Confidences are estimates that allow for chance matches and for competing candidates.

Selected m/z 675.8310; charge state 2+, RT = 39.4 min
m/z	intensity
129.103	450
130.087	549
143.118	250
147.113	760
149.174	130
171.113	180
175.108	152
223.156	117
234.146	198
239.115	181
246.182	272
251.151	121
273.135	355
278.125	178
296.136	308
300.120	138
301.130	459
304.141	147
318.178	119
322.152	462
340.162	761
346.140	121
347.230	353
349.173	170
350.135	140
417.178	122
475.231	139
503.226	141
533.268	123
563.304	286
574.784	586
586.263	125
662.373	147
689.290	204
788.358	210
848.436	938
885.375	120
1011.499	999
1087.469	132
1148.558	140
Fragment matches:
y9: 1011.499
y8: 848.436
b3: 340.162
y1: 147.113
y10^2+: 574.784
y1-17: 130.087
b3-18: 322.152
internal-HY: 301.130
y1-18: 129.103
internal-HY-28: 273.135
y3: 347.230
y5: 563.304
y2: 246.182
b7: 788.358
b6: 689.290
internal-TH: 239.115
a2: 175.108
y6: 662.373
b4: 503.226
internal-YGE: 350.135
y10: 1148.558
a4: 475.231
b10-18: 1087.469
Sequence: TTHYGEVSETVK, probability 99%
Mods: none; Chemical formula: C58H91N15O22; Theoretical neutral mass: 1349.6463 Da; Mass error: +0.8 ppm; Share of listed intensity explained: 77%; Backbone bonds with an ion: 8 of 11; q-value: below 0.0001; Protein's organism: Fusobacterium nucleatum; Stretches of unproven order: G5-E6, S8-E9

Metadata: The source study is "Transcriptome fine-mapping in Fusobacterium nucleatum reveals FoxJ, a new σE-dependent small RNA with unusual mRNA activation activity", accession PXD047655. Taxon: Fusobacterium nucleatum subsp. nucleatum ATCC 23726. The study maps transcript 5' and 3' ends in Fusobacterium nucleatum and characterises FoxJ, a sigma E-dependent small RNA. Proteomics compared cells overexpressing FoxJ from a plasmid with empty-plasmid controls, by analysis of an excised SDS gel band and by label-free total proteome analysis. Conditions of this sample: strain: ATCC 23726; material: cells; genome: NZ_CP028109.1. For digestion, trypsin was used. Instrument: Orbitrap Fusion; fragmentation: HCD.